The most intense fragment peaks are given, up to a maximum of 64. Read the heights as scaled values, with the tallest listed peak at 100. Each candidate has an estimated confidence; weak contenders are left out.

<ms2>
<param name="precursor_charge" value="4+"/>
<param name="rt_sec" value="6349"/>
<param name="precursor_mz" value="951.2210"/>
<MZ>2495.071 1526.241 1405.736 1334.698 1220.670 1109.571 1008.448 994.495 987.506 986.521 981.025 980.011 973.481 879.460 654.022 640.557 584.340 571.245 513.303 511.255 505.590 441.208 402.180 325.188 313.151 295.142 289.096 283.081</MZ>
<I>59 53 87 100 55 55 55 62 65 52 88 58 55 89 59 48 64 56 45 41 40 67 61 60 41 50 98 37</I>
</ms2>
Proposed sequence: EMAQYASNITSVLC(cam)QFPSQQIANILDSHAATLNR(+10)
Probability: 0.90
Modifications: carbamidomethylation on C14 and a heavy SILAC label on R34
Calculated monoisotopic mass: 3800.8490 Da
Mass error: +1.6 ppm
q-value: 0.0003
From protein: Acetyl-CoA carboxylase 1 (ACACA, Q13085)
Position in protein: 921-954
Organism: Homo sapiens
Residues the ladder does not order: E1-I9, T10-F16, P17-I21, S27-A29, T31-R34
Annotation: 295.14 (internal PSQ-H2O); 313.15 (internal PSQ); 402.18 (internal LC(cam)Q); 441.21 (internal PSQQ); 513.30 (y4); 584.34 (y5); 879.46 (y8); 980.01 (y18²⁺); 994.50 (y9); 1008.45 (b9); 1220.67 (y11); 1334.70 (y12); 1405.74 (y13)

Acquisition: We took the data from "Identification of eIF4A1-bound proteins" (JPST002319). The sample derives from Homo sapiens. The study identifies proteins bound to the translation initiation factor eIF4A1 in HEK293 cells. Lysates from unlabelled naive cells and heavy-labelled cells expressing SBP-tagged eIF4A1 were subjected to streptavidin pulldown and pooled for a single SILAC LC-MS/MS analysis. Proteolysis was carried out with trypsin. The peptides were measured on Q Exactive.